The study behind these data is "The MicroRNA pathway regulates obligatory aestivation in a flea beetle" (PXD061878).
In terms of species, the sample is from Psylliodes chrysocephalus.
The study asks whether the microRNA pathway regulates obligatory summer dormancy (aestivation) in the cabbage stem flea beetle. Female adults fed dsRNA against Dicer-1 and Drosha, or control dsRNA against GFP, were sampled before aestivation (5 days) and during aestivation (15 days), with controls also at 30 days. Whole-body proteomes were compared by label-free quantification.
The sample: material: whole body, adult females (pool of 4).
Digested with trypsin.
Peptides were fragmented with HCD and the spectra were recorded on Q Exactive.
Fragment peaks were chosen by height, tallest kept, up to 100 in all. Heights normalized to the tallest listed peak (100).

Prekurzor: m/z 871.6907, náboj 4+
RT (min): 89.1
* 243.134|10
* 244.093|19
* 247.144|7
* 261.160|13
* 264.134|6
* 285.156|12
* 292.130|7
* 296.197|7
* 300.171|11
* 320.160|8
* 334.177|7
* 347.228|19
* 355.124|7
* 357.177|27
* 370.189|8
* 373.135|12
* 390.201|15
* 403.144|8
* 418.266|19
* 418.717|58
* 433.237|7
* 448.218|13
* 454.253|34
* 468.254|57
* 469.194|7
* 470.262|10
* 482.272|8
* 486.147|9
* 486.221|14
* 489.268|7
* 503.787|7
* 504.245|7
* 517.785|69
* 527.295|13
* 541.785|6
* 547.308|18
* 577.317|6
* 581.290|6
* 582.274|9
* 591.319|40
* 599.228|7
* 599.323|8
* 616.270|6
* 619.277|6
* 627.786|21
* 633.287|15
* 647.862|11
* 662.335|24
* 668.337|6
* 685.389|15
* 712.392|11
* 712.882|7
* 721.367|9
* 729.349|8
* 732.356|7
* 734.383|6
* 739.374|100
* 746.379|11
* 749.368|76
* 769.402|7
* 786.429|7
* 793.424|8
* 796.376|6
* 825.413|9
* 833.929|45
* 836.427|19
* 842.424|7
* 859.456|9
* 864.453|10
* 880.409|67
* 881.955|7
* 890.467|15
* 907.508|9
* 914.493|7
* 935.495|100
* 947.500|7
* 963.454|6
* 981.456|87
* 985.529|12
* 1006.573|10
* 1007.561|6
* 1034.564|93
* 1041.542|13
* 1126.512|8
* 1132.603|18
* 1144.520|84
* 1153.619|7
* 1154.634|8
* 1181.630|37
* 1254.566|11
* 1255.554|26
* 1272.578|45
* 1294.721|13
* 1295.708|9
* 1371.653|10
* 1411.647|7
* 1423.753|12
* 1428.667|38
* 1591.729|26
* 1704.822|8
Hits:
1. AAIRDPDPVVFLENELLYGVQYTMSDEALSK	0.99
PTMs: none
Monoisotopic mass: 3482.7279 Da
Error: +1.7 ppm
Bond coverage: 23 of 30
Source protein: Pyruvate dehydrogenase E1 component subunit beta (PSYICH_LOCUS291, A0A9P0CI83)
Neutral mass: 3482.734 Da
Peak identities:
m/z 243.134: internal LE
m/z 244.093: internal EN
m/z 247.144: internal VF
m/z 261.160: internal FL
m/z 264.134: internal QY-CO
m/z 285.156: internal GVQ
m/z 292.130: internal QY
m/z 296.197: internal PVV
m/z 320.160: internal YGV
m/z 334.177: internal LYG
m/z 347.228: y3
m/z 355.124: internal ENE-H2O
m/z 357.177: internal LEN
m/z 370.189: b7++
m/z 373.135: internal ENE
m/z 390.201: internal FLE
m/z 403.144: internal SDEA
m/z 418.266: y4
m/z 418.717: b8++
m/z 448.218: internal YGVQ
m/z 468.254: b9++
m/z 470.262: internal NELL
m/z 482.272: internal IRDP
m/z 486.221: internal LENE
m/z 489.268: internal VFLE
m/z 504.245: internal FLEN
m/z 517.785: b10++
m/z 527.295: b5
m/z 547.308: y5
m/z 591.319: b11++
m/z 627.786: y11-H2O++
m/z 647.862: b12++
m/z 662.335: y6
m/z 685.389: internal PVVFLE
m/z 721.367: b7-H2O
m/z 739.374: b7
m/z 749.368: y7
m/z 769.402: b14++
m/z 796.376: y14++
m/z 825.413: b15-NH3++
m/z 833.929: b15++
m/z 836.427: b8
m/z 880.409: y8
m/z 881.955: b16-NH3++
m/z 890.467: b16++
m/z 935.495: b9
m/z 963.454: y9-H2O
m/z 981.456: y9
m/z 1006.573: a10
m/z 1034.564: b10
m/z 1126.512: y10-H2O
m/z 1144.520: y10
m/z 1181.630: b11
m/z 1254.566: y11-H2O
m/z 1255.554: y11-NH3
m/z 1272.578: y11
m/z 1294.721: b12
m/z 1371.653: y12
m/z 1411.647: y13-NH3
m/z 1423.753: b13
m/z 1428.667: y13
m/z 1591.729: y14
m/z 1704.822: y15